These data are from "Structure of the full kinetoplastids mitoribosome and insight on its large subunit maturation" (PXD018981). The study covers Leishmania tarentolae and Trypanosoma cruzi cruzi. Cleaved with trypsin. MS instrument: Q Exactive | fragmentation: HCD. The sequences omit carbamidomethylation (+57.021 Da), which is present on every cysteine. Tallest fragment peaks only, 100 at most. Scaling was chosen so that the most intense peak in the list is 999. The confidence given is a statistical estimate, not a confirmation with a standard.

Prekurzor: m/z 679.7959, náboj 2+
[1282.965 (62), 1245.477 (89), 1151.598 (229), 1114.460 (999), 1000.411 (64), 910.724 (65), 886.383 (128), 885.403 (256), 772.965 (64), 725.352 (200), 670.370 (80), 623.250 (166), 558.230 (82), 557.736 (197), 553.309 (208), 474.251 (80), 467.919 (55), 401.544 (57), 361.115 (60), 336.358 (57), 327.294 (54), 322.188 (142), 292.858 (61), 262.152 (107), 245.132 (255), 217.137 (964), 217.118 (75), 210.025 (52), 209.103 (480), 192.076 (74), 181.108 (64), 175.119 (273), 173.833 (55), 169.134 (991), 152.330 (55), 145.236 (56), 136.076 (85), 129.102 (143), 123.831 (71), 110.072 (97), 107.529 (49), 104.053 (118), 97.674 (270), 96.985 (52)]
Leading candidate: LMGGDCGDYKSR
P(correct): 99%
Share of listed intensity explained: 52% | Backbone bonds with an ion: 8 of 11 | Protein match: Uncharacterized protein (LtaPh_2800100, A0A640KJM6)
Fragment assignments: 104.05 = imm. M, 136.08 = imm. Y, 175.12 = y1+, 217.14 = a2+, 245.13 = b2+, 262.15 = y2+, 361.12 = MGGD internal, 553.31 = y4+, 557.74 = y10++, 623.25 = y11++, 725.35 = y6+, 885.40 = y7+, 1000.41 = y8+, 1114.46 = y10+, 1245.48 = y11+